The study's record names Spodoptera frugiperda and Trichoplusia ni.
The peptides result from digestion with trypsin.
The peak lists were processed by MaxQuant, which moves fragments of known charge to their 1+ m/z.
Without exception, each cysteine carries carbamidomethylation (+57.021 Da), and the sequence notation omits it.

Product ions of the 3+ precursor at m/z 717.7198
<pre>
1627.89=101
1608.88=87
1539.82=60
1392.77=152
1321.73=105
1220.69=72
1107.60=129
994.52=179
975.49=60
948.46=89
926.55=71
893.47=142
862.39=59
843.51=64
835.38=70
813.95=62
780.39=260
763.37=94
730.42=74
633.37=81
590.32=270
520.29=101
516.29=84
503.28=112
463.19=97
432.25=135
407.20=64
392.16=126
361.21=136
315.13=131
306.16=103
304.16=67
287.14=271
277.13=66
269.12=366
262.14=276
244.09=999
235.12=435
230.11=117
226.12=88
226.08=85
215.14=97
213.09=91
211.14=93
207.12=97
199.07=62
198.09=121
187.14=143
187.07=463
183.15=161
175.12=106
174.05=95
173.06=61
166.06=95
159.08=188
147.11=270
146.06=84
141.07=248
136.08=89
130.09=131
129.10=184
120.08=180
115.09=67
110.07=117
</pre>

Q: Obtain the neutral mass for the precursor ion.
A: Take the m/z, subtract 1.00728, multiply what remains by 3, and you get 2150.138 Da.

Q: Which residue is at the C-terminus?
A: Lysine, i.e. K.

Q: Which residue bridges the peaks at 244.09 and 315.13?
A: That is a gap of 71.04, so it matches alanine (A) (residue mass 71.04).

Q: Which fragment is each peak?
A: 147.11: y1, 262.14: y2, 361.21: y3, 432.25: y4, 503.28: y5, 590.32: y6, 780.39: y7, 893.47: y8, 994.52: y9, 1107.60: y10, 1220.69: y11, 1321.73: y12, 1392.77: y13, 813.95: y15(2+), 187.07: b2, 244.09: b3, 315.13: b4, 129.10: y1-H2O, 130.09: y1-NH3, 763.37: y7-NH3, 1608.88: y15-H2O, 226.08: b3-H2O, 159.08: a2, 287.14: a4, 173.06: DG internal, 183.15: PL-CO internal, 187.14: TL-CO internal, 207.12: PH-CO internal, 211.14: PL internal, 215.14: TL internal, 226.12: GAP internal, 230.11: SAA internal, 235.12: PH internal, 304.16: LW[Trp->Kynurenin] internal, 306.16: PHA internal, 407.20: PHAT internal, 516.29: PLPHA internal, 520.29: PHATL internal, 633.37: PHATLL internal, 110.07: imm H

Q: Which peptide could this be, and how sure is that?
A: ADGAPLPHATLLTLW[Trp->Kynurenin]SAAVDK
Match confidence: probable

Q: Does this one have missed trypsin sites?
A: No missed sites.

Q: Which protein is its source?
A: Dynactin subunit 1 (LOC126912239, A0A9R0E634, Spodoptera frugiperda), residues 900 to 920.